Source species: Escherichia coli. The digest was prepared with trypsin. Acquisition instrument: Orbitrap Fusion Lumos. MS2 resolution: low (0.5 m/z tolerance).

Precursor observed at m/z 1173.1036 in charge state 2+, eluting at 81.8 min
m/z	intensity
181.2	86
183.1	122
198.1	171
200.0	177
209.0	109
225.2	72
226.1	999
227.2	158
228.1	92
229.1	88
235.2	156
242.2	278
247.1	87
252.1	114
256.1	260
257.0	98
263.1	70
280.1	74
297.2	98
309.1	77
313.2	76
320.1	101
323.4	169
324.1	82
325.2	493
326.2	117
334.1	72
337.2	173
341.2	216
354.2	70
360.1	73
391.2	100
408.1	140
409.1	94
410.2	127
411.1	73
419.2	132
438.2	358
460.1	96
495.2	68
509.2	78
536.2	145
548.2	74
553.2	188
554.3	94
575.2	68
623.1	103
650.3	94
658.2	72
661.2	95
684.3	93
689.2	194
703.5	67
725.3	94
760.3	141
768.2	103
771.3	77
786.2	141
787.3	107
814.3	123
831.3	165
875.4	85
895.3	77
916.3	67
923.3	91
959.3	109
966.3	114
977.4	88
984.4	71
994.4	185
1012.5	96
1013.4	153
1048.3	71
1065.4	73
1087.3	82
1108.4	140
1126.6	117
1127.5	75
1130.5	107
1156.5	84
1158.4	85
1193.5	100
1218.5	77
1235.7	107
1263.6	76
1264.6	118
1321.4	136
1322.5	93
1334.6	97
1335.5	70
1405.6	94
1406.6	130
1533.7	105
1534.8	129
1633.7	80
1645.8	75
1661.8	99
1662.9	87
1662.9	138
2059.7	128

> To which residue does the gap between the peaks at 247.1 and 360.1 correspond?
Delta = 113.0; match: leucine or isoleucine (L/I) (residue mass 113.1).

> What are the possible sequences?
LKVYAGNEHNHAAQQPQVLDI - 0.99

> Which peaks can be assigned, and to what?
b2-NH3 (225.2); b2 (242.2); y2 (247.1); a3 (313.2); b3-H2O (323.4); b3-NH3 (324.1); b3 (341.2); y3 (360.1); b5 (575.2); y6 (684.3); b13++ (703.5); b8 (875.4); a9 (984.4); b9 (1012.5); y10-NH3 (1065.4); b10 (1126.6); b10 iso1 (1127.5); a11 (1235.7); b11 (1263.6); b12 (1334.6); b12 iso1 (1335.5); b13 (1405.6); b14 (1533.7); b15 (1661.8); b15 iso1 (1662.9)

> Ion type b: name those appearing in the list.
b2, b3, b5, b8, b9, b10, b11, b12, b13, b14 and b15.